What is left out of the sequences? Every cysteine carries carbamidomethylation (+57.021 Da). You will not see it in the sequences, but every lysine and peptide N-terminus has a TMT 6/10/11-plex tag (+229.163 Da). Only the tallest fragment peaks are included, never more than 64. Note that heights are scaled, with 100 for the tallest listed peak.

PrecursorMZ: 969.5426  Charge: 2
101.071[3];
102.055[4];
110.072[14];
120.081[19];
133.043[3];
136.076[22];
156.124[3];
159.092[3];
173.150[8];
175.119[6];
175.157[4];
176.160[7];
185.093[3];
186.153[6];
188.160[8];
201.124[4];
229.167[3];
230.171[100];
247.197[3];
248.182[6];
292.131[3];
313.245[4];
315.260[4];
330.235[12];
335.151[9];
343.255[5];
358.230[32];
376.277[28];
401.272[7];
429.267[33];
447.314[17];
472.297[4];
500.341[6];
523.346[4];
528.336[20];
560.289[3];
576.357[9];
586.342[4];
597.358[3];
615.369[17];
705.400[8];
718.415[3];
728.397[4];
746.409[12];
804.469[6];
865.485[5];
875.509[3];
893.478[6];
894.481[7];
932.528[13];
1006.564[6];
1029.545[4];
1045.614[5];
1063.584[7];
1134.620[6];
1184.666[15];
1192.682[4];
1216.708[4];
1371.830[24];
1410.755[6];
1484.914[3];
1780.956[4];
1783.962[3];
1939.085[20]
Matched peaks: {"376.277": "y1 +K", "447.314": "y2 +A", "576.357": "y3 +E", "705.400": "y4 +E", "804.469": "y5 +V", "875.509": "y6 +A", "932.528": "y7 +G", "1045.614": "y8 +L", "1192.682": "y9 +F", "1410.755": "y11 +SM", "358.230": "b1 +Q", "429.267": "b2 +A", "528.336": "b3 +V", "615.369": "b4 +S", "746.409": "b5 +M", "893.478": "b6 +F", "1006.564": "b7 +L", "1063.584": "b8 +G", "1134.620": "b9 +A", "597.358": "b4-H2O", "728.397": "b5-H2O", "330.235": "a1", "401.272": "a2", "500.341": "a3", "718.415": "a5", "865.485": "a6", "101.071": "imm(Q)", "102.055": "imm(E)", "120.081": "imm(F)", "230.171": "intact tag"}
Interpretation: QAVSMFLGAVEEAK - 0.99
Molecular formula: C81[13C]8H146N18[15N]2O25S; Theoretical neutral mass: 1937.0698 Da; Backbone bonds with an ion: 13 of 13; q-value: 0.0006; Species: Homo sapiens; Neutral mass: 1937.071 Da

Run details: Species of origin: Homo sapiens. Conditions of this sample: strain: iPSC line with NKX2-1 GFP and SFTPC tdTomato reporters; material: iPSC-derived alveolar epithelial type 2 cells; genotype: doxycycline-inducible KRAS G12D in AAVS1; extract: whole proteome; tmt mix: doxycycline vs vehicle. The peptides result from digestion with trypsin. Mass spectrometer used: Q Exactive HF-X. Fragment m/z values are singly charged equivalents where a charge could be assigned, and as recorded otherwise.